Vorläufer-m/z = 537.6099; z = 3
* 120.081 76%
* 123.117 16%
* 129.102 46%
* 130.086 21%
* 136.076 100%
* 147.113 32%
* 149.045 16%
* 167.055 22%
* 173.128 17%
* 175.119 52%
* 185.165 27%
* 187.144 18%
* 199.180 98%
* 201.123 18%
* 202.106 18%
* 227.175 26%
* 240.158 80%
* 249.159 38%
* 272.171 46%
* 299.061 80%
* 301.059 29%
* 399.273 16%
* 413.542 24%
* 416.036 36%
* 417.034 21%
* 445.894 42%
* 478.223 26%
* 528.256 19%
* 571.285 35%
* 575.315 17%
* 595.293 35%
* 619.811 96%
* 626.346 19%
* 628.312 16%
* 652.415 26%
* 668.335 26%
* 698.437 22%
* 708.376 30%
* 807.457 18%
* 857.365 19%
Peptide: LINANMM(+15.99)VLGHEPR
Chance of being right: 55%
Lower-ranked matches: LINANM(+15.99)MVLGHEPR, 35%
The fragments leave the site open.
Protein: 26S proteasome non-ATPase regulatory subunit 14 (Psmd14, O35593)
Protein's organism: Mus musculus
Measured neutral mass: 1609.808 Da
Interpreted peaks (first sequence):
- y1, 175.119
- a2, 199.180
- b2, 227.175
- y2, 272.171
- y5, 595.293
- y6, 708.376

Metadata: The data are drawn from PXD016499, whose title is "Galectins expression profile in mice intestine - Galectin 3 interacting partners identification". In terms of species, the sample is from Mus musculus. The sample: strain: C57BL/6; material: jejunum enterocytes. Digestion: trypsin. Fragmentation was done with HCD.